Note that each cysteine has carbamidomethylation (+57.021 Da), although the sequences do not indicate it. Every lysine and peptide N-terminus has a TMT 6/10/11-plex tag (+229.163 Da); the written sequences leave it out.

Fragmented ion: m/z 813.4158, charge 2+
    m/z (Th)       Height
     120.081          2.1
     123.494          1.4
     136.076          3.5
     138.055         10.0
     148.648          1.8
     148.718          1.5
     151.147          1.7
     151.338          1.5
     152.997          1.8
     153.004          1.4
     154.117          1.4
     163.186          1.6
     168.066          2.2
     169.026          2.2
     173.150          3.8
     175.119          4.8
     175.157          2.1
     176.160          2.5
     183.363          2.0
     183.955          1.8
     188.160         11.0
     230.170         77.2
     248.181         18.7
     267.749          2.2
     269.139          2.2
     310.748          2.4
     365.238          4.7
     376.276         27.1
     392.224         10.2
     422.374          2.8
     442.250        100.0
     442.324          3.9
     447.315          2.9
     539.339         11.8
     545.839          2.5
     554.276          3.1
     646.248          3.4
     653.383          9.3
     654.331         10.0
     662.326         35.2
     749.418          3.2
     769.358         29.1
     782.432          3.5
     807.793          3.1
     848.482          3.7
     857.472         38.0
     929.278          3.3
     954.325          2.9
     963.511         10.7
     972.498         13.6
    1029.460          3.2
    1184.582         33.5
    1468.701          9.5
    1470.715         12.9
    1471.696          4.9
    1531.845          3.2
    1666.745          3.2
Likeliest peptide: PDPDDGFNYK
Assignment confidence: firm
Alternatives: -
Calculated mass: 1624.8139 Da
Precursor mass error: +1.9 ppm
Matched intensity: 63%
Backbone bonds with an ion: 6 of 9
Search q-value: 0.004
Protein: Calumenin (CALU, O43852)
Protein positions: 141-150
Assigned peaks: 120.081 = imm F, 136.076 = imm Y, 230.170 = whole tag, 376.276 = y_1, 442.250 = b_2, 539.339 = y_2, 646.248 = internal-PDDGFN, 653.383 = y_3, 654.331 = b_4, 769.358 = b_5, 857.472 = y_5, 972.498 = y_6, 1184.582 = y_8

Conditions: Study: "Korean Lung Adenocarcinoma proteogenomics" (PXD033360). The sample derives from Homo sapiens. The sample: material: lung tissue; clinical group: never-smoker lung adenocarcinoma without EGFR or ALK alteration; extract: tryptic peptides, high-pH reversed-phase fraction, global proteome; fraction: 23. Digestion protease: trypsin. For these measurements the instrument was Q Exactive and fragmentation was done by HCD.